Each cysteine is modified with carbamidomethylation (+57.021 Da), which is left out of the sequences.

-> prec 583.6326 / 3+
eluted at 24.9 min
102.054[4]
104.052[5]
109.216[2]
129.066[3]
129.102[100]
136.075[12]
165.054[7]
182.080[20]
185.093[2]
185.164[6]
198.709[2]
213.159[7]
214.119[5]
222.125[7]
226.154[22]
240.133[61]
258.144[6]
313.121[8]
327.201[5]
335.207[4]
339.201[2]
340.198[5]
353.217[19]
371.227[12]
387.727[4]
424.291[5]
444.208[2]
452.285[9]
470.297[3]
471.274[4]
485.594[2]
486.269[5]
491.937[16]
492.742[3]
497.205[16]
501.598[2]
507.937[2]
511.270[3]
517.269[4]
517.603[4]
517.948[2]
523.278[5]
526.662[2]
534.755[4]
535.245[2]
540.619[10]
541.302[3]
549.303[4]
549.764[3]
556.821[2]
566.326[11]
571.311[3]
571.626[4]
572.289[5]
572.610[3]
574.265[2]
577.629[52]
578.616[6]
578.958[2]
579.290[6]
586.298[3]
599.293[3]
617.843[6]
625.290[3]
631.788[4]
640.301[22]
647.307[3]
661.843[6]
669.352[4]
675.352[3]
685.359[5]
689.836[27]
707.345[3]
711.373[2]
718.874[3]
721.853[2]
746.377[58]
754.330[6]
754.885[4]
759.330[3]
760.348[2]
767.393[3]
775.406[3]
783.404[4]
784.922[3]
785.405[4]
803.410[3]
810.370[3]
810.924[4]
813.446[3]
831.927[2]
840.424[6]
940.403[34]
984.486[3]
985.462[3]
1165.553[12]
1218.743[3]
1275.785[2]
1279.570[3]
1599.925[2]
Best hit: EKIVNPKGEEKPSMY
Reliability: firm
Close rivals: -
Mass error: -3.1 ppm
Cleavages seen: 10 of 14
Source protein: Proteasome activator complex subunit 2 (PSME2, Q9UL46)
Precursor neutral mass: 1747.876 Da
Identified fragments:
182.080 y1
313.121 y2
497.205 y4
940.403 y8
534.755 y9(2+)
1165.553 y10
640.301 y11(2+)
689.836 y12(2+)
746.377 y13(2+)
540.619 y14(3+)
258.144 b2
371.227 b3
470.297 b4
631.788 y11-NH3(2+)
240.133 b2-H2O
353.217 b3-H2O
452.285 b4-H2O
566.326 b5-H2O
617.843 b11-H2O(2+)
775.406 b14-H2O(2+)
102.054 a1
577.629 parent-H2O(3+)
185.093 PS internal
185.164 IV-CO internal
213.159 IV internal
214.119 VN internal
226.154 PK internal
327.201 IVN internal
340.198 NPK internal
444.208 KGEE internal
669.352 PKGEEK internal
104.052 immonium M
136.075 immonium Y

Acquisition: This one is from Homo sapiens. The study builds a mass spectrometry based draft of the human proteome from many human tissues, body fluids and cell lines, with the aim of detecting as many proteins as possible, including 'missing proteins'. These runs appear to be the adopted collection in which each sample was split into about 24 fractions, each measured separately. Fragmentation method: HCD.